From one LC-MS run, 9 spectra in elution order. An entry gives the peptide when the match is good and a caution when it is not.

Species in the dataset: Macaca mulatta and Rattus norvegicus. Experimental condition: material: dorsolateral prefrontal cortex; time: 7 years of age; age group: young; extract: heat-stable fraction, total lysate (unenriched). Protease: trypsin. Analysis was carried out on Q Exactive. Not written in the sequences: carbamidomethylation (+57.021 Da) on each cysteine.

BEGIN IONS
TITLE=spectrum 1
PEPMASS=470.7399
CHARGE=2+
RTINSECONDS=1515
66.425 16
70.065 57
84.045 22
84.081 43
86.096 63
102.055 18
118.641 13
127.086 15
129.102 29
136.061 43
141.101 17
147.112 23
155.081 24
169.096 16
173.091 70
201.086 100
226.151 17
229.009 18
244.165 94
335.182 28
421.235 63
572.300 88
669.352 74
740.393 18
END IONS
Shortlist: {"AEAPPAGAEK": "90%"}
Species: Macaca mulatta
Residues the ladder does not order: A1-E2, P5-E9
Peak labels:
Imm-P	70.07
Imm-E-18	84.05
Imm-K-17	84.08
Imm-E	102.06
y1-18	129.10
internal AP-28	141.10
y1	147.11
internal AP	169.10
a2	173.09
b2	201.09
y7(2+)	335.18
y6	572.30
y7	669.35
y8	740.39

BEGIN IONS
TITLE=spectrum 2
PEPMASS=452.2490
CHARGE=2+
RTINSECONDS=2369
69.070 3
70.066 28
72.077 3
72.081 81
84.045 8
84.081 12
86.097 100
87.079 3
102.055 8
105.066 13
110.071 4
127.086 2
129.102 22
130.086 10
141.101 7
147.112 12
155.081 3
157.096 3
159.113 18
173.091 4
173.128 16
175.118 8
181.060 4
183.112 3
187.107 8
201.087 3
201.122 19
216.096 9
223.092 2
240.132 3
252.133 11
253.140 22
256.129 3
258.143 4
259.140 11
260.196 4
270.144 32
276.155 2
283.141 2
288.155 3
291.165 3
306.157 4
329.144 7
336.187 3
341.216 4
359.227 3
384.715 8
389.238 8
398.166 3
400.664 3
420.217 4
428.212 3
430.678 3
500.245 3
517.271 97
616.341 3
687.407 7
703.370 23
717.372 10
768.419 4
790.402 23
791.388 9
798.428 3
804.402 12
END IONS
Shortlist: {"ISSVPGTSR": "99%"}
Residues the ladder does not order: G6-S8
Peak labels:
Imm-P	70.07
Imm-V	72.08
Imm-L/I	86.10
internal PG-28	127.09
internal PG	155.08
internal SV-28	159.11
a2	173.13
y1	175.12
b2-18	183.11
internal SV	187.11
b2	201.12
internal PGT	256.13
y5(2+)	259.14
b3-18	270.14
b3	288.16
y4	420.22
y5-17	500.25
y5	517.27
y6	616.34
y7	703.37
y8	790.40

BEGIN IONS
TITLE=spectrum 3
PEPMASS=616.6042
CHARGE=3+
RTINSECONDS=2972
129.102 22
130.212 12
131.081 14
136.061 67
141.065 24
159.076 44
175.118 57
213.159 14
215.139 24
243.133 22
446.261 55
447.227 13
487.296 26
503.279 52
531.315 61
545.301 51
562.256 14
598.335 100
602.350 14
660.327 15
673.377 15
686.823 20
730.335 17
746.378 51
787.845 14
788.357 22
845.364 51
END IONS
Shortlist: {"GTDDSPRDSQEDLQER": "90%"}
Species: Macaca mulatta
Residues the ladder does not order: G1-T2, P6-E11, L13-E15
Peak labels:
a2	131.08
b2-18	141.07
b2	159.08
y1	175.12
y4	545.30
y5	660.33
y11(2+)	686.82
y12(2+)	730.34
y13(2+)	787.85
y14(2+)	845.36

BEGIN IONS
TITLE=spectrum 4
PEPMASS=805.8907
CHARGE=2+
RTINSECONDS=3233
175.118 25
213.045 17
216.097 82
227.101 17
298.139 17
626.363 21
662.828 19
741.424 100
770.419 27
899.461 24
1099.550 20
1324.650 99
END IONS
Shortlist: {"NTAPEAQESGPPSGLR": "90%"}
Species: Macaca mulatta
Residues the ladder does not order: N1-T2, P4-Q7, S9-G10, P11-L15
Peak labels:
y1	175.12
b2	216.10
internal PE	227.10
internal APE	298.14
y6	626.36
y13(2+)	662.83
y8	770.42
y9	899.46
y13	1324.65

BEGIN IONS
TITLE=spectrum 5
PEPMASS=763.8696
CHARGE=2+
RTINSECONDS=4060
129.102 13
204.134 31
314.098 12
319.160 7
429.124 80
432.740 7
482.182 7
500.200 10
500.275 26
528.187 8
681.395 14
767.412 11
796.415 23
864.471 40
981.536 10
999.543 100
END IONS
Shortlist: {"(pyro)-QSDDVPAGKDIVDGK": "90%"}
Residues the ladder does not order: Q1-D3, P6-V12, G14-K15
Peak labels:
y1-18	129.10
y2	204.13
b3	314.10
y3	319.16
b4	429.12
a5	500.20
y10(2+)	500.28
b5	528.19
y10-18	981.54
y10	999.54

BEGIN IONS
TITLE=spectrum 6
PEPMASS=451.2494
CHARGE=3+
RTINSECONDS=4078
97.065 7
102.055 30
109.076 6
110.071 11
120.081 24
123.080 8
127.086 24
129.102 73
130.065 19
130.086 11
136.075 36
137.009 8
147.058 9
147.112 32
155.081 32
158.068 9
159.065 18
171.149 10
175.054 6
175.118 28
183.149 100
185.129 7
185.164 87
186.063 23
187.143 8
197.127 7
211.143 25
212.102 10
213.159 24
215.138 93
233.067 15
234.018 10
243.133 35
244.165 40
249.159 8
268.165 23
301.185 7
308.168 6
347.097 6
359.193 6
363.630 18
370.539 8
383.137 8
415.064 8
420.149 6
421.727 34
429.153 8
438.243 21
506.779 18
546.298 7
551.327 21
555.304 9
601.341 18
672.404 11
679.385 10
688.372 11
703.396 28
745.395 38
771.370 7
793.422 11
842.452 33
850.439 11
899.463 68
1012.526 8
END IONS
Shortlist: {"LEPLGPGSSGRPGK": "99%"}
Residues the ladder does not order: L1-E2, S9-R11, P12-G13
Peak labels:
Imm-E	102.06
y1-18	129.10
y1-17	130.09
y1	147.11
internal GPG	212.10
a2	215.14
b2	243.13
internal PLG	268.17
y3	301.19
y12(3+)	370.54
y9(2+)	421.73
y11(2+)	506.78
y12-18(2+)	546.30
y12(2+)	555.30
y6	601.34
y7	688.37
y8	745.40
y9	842.45
y10	899.46

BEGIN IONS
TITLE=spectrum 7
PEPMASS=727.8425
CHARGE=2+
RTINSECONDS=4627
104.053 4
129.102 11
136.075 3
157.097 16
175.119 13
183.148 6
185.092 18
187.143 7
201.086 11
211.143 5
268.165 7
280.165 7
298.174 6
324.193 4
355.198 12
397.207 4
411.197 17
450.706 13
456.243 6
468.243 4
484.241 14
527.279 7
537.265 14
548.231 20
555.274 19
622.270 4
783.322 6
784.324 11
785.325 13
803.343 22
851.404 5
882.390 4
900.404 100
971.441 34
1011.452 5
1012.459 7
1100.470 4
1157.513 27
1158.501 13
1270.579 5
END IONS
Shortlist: {"IPSGEDCS(ph)LKLR": "90%"}
Species: Rattus norvegicus
Residues the ladder does not order: I1-P2, D6-L11
Peak labels:
y1	175.12
a2	183.15
b2	211.14
b3-18	280.17
b3	298.17
b4	355.20
a5	456.24
b5	484.24
y7	971.44
y8	1100.47
y9	1157.51

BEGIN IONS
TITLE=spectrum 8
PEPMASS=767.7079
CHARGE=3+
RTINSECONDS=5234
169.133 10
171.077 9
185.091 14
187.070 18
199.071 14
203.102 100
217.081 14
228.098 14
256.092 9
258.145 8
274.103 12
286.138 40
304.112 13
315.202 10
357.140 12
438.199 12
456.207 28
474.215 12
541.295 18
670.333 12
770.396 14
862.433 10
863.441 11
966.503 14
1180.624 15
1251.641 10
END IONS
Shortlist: {"VGESTPVSEKPVSAAVDASASESP": "60%"}
Peak labels:
y2-18	185.09
internal GE	187.07
internal ES-18	199.07
y2	203.10
internal ES	217.08
internal GES-18	256.09
a3	258.15
internal GES	274.10
b3	286.14
internal SES	304.11
b5-18	456.21
b5	474.22
internal PVSEK	541.30
b7	670.33

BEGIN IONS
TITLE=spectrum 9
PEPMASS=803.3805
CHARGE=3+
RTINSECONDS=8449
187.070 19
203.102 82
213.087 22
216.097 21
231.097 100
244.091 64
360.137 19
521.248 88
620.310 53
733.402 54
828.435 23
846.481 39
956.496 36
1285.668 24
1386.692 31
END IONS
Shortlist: {"TEETATEM(ox)LTSELQTQAHMIK": "90%"}
Residues the ladder does not order: T1-E2, T4-L9, S11-L13, T15-K21
Peak labels:
a2	203.10
b2-18	213.09
b2	231.10
b3	360.14
y7	828.44
y8	956.50
y11	1285.67
y12	1386.69